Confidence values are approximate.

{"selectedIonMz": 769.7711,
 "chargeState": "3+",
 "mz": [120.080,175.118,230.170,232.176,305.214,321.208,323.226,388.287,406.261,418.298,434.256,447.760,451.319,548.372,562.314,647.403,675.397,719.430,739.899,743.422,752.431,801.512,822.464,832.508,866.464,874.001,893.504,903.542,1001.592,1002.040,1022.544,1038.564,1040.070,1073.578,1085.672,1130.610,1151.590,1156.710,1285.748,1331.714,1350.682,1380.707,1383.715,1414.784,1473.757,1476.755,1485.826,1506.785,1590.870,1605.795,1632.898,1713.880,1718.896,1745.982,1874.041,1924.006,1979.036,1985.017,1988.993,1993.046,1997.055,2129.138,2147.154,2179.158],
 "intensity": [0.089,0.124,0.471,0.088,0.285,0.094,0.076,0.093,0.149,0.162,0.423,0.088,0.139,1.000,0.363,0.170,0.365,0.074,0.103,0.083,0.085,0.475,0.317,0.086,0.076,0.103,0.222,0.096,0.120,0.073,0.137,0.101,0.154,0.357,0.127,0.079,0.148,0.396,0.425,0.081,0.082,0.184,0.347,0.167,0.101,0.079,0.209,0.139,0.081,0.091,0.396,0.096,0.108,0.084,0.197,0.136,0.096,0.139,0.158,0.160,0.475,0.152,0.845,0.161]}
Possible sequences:
1. [TMTpro]-EQLFAEEAGARPGVPK[TMTpro] - 99%
Formula: C91[13C]14H169N23[15N]4O30; Calculated monoisotopic mass: 2306.2880 Da; Matched intensity: 52%; Backbone bonds with an ion: 12 of 15; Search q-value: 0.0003; Species: Mus musculus; Order not shown by the fragments: G9-A10, P12-V14
Fragment ions:
451.319 → y1
548.372 → y2
801.512 → y5
1085.672 → y8
1156.710 → y9
1285.748 → y10
1414.784 → y11
1485.826 → y12
743.422 → y12²⁺
1632.898 → y13
1745.982 → y14
1874.041 → y15
434.256 → b1
562.314 → b2
675.397 → b3
822.464 → b4
893.504 → b5
1022.544 → b6
1151.590 → b7
1350.682 → b10
1506.785 → b11
406.261 → a1
647.403 → a3
120.080 → imm F
305.214 → cleaved tag

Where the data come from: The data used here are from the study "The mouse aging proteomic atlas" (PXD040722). organism=Mus musculus. Sample details: strain: C57BL/6J; genotype: wild type; mixed in run: ages 6, 15, 24 and 30 months. Peptides were generated by digestion with trypsin. Run on Orbitrap Fusion Lumos.